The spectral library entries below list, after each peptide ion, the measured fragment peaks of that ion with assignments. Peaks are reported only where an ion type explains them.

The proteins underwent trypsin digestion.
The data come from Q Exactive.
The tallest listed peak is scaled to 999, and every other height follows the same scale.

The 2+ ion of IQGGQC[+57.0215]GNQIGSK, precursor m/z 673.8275
```text
#1 225.123 = 255 [b(2)-17]
#2 234.144 = 122 [y(2)]
#3 242.150 = 538 [b(2)]
#4 243.109 = 155 [NQ internal]
#5 291.166 = 641 [y(3)]
#6 404.249 = 147 [y(4)]
#7 703.374 = 150 [y(7)]
#8 863.401 = 255 [y(8)]
#9 1105.507 = 999 [y(11)]
```
Confidence in the match: high